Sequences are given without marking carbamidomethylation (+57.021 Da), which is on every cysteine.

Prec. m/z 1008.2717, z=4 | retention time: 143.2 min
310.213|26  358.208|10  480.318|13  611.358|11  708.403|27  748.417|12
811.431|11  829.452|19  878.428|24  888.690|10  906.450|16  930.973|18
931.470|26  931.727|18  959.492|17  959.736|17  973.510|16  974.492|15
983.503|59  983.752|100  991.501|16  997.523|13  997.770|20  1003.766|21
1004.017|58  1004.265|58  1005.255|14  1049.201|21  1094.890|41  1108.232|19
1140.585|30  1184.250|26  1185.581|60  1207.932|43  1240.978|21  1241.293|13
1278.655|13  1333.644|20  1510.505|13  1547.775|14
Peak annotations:
708.40: y6
1049.20: y27+++
1094.89: y28+++
1140.59: y29+++
1184.25: y30+++
1207.93: y31+++
930.97: y32++++
1278.66: y33+++
983.50: y34++++
310.21: b3
480.32: b5
611.36: b6
748.42: b7
973.51: b17++
1108.23: b29+++
1003.77: precursor-H2O++++
1004.02: precursor-NH3++++
983.75: y34++++ 13C
1004.27: precursor-NH3++++ 13C
Proposed sequence: VPLVAMHHAYVVTERIEGIQNMPNVRDHDASVYLR
Certainty: 90%
Modified residues: none; Elemental formula: C177H281N53O51S2; Precursor mass error: +2.8 ppm; Bond coverage: 10 of 34; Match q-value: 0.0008; Protein's organism: Mus musculus; Order taken from the database: A9-E17, G18-D29, A30-R35

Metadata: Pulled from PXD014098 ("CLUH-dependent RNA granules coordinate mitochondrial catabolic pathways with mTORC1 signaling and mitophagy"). Source organism: Mus musculus. The peptides result from digestion with trypsin. Acquisition details: instrument Q Exactive, fragmentation HCD.